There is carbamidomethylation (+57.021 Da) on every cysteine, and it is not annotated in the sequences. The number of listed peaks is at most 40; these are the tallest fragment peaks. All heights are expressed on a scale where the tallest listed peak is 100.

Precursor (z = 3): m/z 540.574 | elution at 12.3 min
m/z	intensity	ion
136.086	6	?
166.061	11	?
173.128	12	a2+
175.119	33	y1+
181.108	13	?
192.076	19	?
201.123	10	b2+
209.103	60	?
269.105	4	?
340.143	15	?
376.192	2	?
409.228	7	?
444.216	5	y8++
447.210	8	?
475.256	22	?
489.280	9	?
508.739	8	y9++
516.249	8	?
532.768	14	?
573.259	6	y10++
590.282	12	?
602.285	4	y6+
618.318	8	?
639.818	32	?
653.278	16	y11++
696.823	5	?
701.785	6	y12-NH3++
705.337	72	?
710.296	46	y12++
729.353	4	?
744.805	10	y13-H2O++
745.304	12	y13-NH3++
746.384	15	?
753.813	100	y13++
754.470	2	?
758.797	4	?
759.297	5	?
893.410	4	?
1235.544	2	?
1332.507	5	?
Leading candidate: ISNCEEREGGPTDR
How sure: near certain, 99%
Modified residues: only the fixed ones
Formula: C62H102N22O27S
Calculated mass: 1618.7005 Da
Intensity explained: 42%
Bond coverage: 8 of 13
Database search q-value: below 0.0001
Measured neutral mass: 1618.700 Da

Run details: organism=Nasonia vitripennis. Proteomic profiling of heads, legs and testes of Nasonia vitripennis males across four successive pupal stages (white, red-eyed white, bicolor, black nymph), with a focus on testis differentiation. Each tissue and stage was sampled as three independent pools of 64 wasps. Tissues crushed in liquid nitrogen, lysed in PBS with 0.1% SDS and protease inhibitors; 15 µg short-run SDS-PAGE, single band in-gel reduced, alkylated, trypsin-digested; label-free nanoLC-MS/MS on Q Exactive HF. Proteolysis was carried out with trypsin. Source instrument: Q Exactive HF.